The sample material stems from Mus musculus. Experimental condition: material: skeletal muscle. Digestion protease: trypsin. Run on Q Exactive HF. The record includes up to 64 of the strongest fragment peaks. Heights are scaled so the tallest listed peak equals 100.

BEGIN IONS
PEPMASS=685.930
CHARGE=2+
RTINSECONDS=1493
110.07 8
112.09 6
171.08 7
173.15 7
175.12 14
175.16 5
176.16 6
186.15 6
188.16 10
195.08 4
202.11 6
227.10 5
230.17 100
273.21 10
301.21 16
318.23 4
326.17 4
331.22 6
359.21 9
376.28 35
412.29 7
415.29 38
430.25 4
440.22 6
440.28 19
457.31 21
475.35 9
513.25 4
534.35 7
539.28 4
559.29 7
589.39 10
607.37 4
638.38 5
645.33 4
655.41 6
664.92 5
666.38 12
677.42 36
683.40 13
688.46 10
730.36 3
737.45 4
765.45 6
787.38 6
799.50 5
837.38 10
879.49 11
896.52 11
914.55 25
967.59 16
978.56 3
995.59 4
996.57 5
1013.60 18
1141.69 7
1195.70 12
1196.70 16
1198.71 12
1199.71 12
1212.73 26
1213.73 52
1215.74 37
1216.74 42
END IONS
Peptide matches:
1) [TMT6plex]-ARPEVNVK[TMT6plex]: 0.99
Elemental formula: C55[13C]8H109N15[15N]2O16 | Monoisotopic mass: 1369.8447 Da | Explained intensity: 47% | Backbone bonds with an ion: 6 of 7 | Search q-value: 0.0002 | Protein's organism: Mus musculus | Neutral mass: 1369.845 Da | Order taken from the database: P3-E4
Peak labels:
| m/z | ion |
|---|---|
| 376.28 | y1 |
| 475.35 | y2 |
| 589.39 | y3 |
| 688.46 | y4 |
| 914.55 | y6 |
| 301.21 | b1 |
| 457.31 | b2 |
| 683.40 | b4 |
| 896.52 | b6 |
| 995.59 | b7 |
| 440.28 | b2-NH3 |
| 666.38 | b4-NH3 |
| 765.45 | b5-NH3 |
| 879.49 | b6-NH3 |
| 978.56 | b7-NH3 |
| 273.21 | a1 |
| 655.41 | a4 |
| 967.59 | a7 |
| 677.42 | precursor-NH3^2+ |
| 326.17 | int PEV |
| 440.22 | int PEVN |
| 539.28 | int PEVNV |
| 112.09 | Imm-R-NH3 |
| 230.17 | tag ion |